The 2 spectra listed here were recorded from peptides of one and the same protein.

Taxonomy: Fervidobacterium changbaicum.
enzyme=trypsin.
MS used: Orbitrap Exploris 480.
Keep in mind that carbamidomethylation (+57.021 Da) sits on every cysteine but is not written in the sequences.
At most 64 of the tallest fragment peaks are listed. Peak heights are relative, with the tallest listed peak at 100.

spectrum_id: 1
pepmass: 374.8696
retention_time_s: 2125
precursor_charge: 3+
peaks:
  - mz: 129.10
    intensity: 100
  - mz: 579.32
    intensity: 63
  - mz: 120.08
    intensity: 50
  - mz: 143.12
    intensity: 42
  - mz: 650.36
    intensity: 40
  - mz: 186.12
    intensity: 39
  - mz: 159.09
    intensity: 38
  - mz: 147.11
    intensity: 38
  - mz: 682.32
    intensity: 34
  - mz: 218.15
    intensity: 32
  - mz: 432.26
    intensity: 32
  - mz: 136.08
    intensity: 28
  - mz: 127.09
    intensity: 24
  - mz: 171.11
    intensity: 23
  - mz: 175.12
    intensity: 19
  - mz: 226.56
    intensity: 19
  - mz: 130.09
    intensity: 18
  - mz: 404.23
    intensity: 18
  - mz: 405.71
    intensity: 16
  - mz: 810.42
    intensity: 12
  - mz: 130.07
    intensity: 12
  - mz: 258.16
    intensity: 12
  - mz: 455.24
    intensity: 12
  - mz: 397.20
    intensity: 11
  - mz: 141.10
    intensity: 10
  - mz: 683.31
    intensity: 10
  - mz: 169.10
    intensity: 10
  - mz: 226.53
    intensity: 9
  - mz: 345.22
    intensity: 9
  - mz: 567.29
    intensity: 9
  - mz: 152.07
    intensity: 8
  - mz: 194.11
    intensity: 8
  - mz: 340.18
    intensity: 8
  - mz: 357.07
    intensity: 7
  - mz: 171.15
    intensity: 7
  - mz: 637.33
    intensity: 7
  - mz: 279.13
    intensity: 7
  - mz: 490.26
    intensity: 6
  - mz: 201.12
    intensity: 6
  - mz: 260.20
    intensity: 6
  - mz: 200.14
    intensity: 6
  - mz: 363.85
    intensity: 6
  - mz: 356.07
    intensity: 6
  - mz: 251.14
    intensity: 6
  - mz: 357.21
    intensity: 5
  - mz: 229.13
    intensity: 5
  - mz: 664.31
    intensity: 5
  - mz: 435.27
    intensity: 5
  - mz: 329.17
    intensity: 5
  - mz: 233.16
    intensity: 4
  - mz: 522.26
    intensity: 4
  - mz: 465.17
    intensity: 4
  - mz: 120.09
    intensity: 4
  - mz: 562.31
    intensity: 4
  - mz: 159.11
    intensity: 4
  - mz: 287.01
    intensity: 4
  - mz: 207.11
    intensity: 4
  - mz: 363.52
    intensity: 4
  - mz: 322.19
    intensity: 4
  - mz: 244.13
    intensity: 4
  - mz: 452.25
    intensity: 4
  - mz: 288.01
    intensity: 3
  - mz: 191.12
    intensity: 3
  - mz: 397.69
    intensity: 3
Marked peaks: y1 +K 147.11, y2 +A 218.15, y3 +W 404.23, y4 +Y 567.29, y5 +D 682.32, y6 +K 810.42, y6^2+ 405.71, y7^2+ +V 455.24, y1-18 129.10, y1-17 130.09, y2-18 200.14, y2-17 201.12, y3-17^2+ 194.11, y5-18 664.31, y6-17^2+ 397.20, a2 186.12, int DYW 465.17, imm. Y 136.08, imm. W 159.09
Interpretation: NVVKDYWAK [almost certain, 99%]

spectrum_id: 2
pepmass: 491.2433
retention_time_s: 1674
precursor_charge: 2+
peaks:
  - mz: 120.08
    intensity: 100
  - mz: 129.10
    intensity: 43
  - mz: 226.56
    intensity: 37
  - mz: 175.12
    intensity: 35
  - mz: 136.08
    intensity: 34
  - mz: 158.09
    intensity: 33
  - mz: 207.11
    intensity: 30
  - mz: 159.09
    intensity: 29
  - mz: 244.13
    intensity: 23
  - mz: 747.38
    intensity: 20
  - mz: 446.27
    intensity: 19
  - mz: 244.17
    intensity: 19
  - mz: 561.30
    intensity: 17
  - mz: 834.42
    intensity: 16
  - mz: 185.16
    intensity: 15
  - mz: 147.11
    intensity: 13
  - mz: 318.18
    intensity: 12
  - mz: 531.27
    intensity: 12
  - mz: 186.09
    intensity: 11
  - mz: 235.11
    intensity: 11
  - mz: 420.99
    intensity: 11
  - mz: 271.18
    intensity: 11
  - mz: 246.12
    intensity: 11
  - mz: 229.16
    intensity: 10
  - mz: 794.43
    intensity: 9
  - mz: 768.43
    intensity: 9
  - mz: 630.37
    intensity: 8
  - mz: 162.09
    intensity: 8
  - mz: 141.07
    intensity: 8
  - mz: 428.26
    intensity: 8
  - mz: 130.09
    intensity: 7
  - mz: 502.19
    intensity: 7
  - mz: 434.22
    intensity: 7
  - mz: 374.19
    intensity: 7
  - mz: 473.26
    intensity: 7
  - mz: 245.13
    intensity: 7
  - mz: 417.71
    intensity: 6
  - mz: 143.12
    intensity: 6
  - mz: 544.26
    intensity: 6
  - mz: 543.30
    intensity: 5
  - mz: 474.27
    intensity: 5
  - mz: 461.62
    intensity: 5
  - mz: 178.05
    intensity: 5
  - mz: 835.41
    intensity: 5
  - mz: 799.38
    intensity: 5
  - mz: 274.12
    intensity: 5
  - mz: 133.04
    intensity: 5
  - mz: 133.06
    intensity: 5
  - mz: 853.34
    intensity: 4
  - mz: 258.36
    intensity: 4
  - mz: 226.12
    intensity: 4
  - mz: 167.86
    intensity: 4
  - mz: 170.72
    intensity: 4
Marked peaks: y1 +K 147.11, y3 +NG 318.18, y4 +K 446.27, y5 +D 561.30, y6 +W 747.38, y6^2+ 374.19, y7 +S 834.42, y7^2+ 417.71, b2 +FS 235.11, y1-18 129.10, y1-17 130.09, a2 207.11, imm. F 120.08, imm. W 159.09
Interpretation: FSWDKNGK [almost certain, 99%]

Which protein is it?
Peptide ABC transporter substrate-binding protein (CBS1_06675, A0ABX5QSF3).

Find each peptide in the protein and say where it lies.
FSWDKNGK (391-398), NVVKDYWAK (525-533).

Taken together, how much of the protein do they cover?
The sequence coverage is 17 of 582 residues, equal to 3%.